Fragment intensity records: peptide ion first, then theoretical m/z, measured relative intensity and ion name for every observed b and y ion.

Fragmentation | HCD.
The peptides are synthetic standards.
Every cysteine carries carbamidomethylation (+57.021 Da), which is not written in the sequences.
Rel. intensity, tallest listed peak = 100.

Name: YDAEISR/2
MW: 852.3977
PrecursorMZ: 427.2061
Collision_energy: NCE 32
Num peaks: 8
175.119 33 y(1)+
262.151 13 y(2)+
279.098 29 b(2)+
350.135 5 b(3)+
375.235 37 y(3)+
504.278 23 y(4)+
575.315 100 y(5)+
690.342 86 y(6)+

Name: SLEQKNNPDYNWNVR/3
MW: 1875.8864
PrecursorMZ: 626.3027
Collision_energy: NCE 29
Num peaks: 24
175.119 21 y(1)+
201.123 84 b(2)+
274.187 10 y(2)+
287.658 2 y(4)++
330.166 12 b(3)+
388.230 36 y(3)+
426.212 2 y(6)++
458.225 3 b(4)+
513.746 8 b(9)++
532.251 52 y(8)++
574.310 71 y(4)+
586.320 3 b(5)+
688.353 86 y(5)+
700.362 8 b(6)+
710.342 30 y(11)++
774.371 30 y(12)++
814.405 33 b(7)+
838.892 61 y(13)++
851.416 100 y(6)+
966.443 34 y(7)+
1026.485 17 b(9)+
1063.496 68 y(8)+
1177.538 14 y(9)+
1291.581 20 y(10)+

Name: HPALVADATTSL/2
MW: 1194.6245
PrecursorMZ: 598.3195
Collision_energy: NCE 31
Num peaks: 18
110.071 19 H immonium
132.102 27 y(1)+
219.134 100 y(2)+
235.119 39 b(2)+
295.176 4 b(6)++
320.182 20 y(3)+
352.690 13 b(7)++
388.208 24 b(8)++
419.240 11 b(4)+
421.229 4 y(4)+
438.732 14 b(9)++
518.309 26 b(5)+
589.346 20 b(6)+
704.373 55 b(7)+
775.410 61 b(8)+
876.457 41 b(9)+
977.505 14 b(10)+
1064.537 8 b(11)+

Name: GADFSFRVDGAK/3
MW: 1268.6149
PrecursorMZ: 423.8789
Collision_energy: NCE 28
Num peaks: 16
129.066 20 b(2)+
147.113 11 y(1)+
218.150 2 y(2)+
244.093 6 b(3)+
275.171 16 y(3)+
390.198 1 y(4)+
396.722 5 y(7)++
440.238 26 y(8)++
489.267 1 y(5)+
513.772 51 y(9)++
571.285 100 y(10)++
606.804 2 y(11)++
645.368 1 y(6)+
792.436 2 y(7)+
879.468 7 y(8)+
995.458 7 b(9)+

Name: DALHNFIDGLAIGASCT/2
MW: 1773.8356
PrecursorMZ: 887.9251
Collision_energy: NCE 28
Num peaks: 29
280.096 90 y(2)+
367.128 63 y(3)+
437.214 15 b(4)+
438.165 11 y(4)+
492.233 6 b(9)++
495.187 65 y(5)+
548.775 21 b(10)++
551.257 19 b(5)+
584.293 37 b(11)++
608.271 55 y(6)+
640.835 11 b(12)++
669.346 22 b(13)++
679.308 29 y(7)+
698.326 29 b(6)+
704.865 6 b(14)++
748.381 3 b(15)++
792.392 2 y(8)+
811.410 33 b(7)+
849.413 4 y(9)+
926.437 27 b(8)+
964.440 3 y(10)+
983.458 23 b(9)+
1096.542 63 b(10)+
1167.579 100 b(11)+
1224.593 2 y(12)+
1280.663 69 b(12)+
1337.685 15 b(13)+
1408.722 24 b(14)+
1495.754 10 b(15)+

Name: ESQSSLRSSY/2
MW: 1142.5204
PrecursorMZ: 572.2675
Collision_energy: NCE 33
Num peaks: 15
182.081 26 y(1)+
217.082 5 b(2)+
269.113 7 y(2)+
345.140 2 b(3)+
356.145 1 y(3)+
464.230 1 y(8)++
512.246 26 y(4)+
625.330 30 y(5)+
712.362 54 y(6)+
788.390 3 b(7)+
799.394 100 y(7)+
875.422 1 b(8)+
927.453 20 y(8)+
962.454 3 b(9)+
1014.485 4 y(9)+

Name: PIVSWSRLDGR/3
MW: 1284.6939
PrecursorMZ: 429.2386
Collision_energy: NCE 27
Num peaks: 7
211.144 13 b(2)+
232.140 22 y(2)+
310.213 1 b(3)+
445.236 3 y(7)++
488.752 22 y(8)++
538.286 100 y(9)++
594.828 39 y(10)++